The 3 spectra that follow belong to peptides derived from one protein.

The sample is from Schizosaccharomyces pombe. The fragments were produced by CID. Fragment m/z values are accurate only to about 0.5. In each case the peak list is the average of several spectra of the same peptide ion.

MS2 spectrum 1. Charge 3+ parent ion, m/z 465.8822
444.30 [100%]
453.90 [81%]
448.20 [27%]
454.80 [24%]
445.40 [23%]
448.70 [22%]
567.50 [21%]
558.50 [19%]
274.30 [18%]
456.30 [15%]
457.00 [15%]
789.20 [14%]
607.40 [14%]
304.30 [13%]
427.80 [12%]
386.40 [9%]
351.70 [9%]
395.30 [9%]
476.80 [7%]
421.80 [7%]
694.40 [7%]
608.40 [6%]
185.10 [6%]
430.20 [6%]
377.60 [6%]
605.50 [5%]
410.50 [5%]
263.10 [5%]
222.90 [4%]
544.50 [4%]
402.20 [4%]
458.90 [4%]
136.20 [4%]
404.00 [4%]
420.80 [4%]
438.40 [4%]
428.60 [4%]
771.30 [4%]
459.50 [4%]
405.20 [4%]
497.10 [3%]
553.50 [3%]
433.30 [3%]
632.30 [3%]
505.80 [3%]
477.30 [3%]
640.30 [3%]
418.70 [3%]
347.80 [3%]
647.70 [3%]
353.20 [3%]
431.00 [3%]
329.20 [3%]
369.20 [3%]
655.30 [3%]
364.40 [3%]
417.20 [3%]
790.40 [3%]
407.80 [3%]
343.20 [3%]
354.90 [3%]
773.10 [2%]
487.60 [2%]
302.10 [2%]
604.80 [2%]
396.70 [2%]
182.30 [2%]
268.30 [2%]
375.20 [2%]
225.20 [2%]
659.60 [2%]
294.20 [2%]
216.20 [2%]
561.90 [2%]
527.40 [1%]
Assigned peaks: 274.30 = y2 +VR | 444.30 = y4 +GL | 607.40 = y5 +Y | 304.30 = y5++ | 694.40 = y6 +S | 347.80 = y6++ | 567.50 = y10++ | 427.80 = y11+++ +M[Oxidation] | 263.10 = b2 +DM[Oxidation] | 351.70 = b6++ | 789.20 = b7 +S | 395.30 = b7++ | 558.50 = y10-H2O++ | 771.30 = b7-H2O | 386.40 = b7-H2O++ | 445.40 = y4 iso1 | 608.40 = y5 iso1
Rank 1: DM[Oxidation]SHTNSYGLVR 0.99

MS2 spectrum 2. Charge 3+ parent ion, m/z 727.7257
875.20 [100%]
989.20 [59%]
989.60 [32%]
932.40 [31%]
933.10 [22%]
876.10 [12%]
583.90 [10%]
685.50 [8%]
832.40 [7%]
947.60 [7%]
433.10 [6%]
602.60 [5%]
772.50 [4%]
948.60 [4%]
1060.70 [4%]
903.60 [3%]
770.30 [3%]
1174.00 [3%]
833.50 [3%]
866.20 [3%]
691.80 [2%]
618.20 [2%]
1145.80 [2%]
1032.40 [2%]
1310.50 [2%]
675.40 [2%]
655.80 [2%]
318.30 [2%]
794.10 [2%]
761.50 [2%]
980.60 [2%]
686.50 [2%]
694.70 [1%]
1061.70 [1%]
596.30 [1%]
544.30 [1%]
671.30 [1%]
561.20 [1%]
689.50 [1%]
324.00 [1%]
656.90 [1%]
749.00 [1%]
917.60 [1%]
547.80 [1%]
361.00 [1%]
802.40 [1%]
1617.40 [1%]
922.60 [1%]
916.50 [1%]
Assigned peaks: 685.50 = y6 | 832.40 = y7 +F | 947.60 = y8 +D | 1060.70 = y9 +L | 1174.00 = y10 +L | 770.30 = y13++ +EVH | 875.20 = y15++ +PL | 583.90 = y15+++ | 932.40 = y16++ +D | 989.20 = y17++ +L | 433.10 = b4 | 772.50 = b7 +PLE | 618.20 = b11++ | 675.40 = b12++ +D | 866.20 = y15-H2O++ | 686.50 = y6 iso1 | 833.50 = y7 iso1 | 948.60 = y8 iso1 | 1061.70 = y9 iso1
Rank 1: GM[Oxidation]LDPLEVHLLDFPNITIK 0.99

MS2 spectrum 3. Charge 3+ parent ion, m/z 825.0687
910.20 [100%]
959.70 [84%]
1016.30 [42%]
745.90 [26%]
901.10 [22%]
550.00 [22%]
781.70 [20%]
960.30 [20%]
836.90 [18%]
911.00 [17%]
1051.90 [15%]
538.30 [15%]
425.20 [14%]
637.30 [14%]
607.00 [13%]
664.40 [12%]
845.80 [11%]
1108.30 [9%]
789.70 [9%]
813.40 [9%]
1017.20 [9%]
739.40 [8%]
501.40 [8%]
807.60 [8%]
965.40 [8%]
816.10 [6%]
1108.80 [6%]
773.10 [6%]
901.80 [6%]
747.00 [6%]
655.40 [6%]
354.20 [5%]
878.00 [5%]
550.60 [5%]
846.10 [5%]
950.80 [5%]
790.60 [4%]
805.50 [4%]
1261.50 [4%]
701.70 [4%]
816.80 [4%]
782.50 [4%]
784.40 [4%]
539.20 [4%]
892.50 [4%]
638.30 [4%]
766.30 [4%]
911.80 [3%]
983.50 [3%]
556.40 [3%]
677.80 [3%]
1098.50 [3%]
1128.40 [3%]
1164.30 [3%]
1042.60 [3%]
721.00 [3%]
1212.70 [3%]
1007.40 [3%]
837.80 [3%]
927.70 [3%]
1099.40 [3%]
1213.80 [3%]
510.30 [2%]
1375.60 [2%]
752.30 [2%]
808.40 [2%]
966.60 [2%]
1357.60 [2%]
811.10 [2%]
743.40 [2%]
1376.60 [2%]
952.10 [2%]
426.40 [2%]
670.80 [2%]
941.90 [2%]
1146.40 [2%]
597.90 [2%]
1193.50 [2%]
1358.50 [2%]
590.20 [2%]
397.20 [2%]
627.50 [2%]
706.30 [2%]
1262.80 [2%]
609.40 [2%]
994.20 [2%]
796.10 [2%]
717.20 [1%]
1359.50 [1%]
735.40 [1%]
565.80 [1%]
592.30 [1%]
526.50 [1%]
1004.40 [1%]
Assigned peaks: 501.40 = y8++ | 550.00 = y9++ +P | 1212.70 = y10 +N | 607.00 = y10++ | 664.40 = y11++ +D | 745.90 = y12++ +Y | 781.70 = y13++ +A | 845.80 = y14++ +Q | 910.20 = y15++ +E | 959.70 = y16++ +V | 1016.30 = y17++ +L | 1051.90 = y18++ +A | 1108.30 = y19++ +L | 739.40 = y19+++ | 556.40 = b5 | 655.40 = b6 +V | 784.40 = b7 +E | 1261.50 = b11 | 1375.60 = b12 +N | 805.50 = b14++ +PH | 901.10 = y15-H2O++ | 354.20 = b3-H2O | 425.20 = b4-H2O | 538.30 = b5-H2O | 637.30 = b6-H2O | 426.40 = b4-H2O iso1 | 539.20 = b5-H2O iso1 | 638.30 = b6-H2O iso1 | 1213.80 = y10 iso1 | 1376.60 = b12 iso1
Rank 1: EELALVEQAYDNPHEM[Oxidation]LSQIK 0.99

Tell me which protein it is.
Pre-mRNA-splicing factor spp42 (spp42, O14187).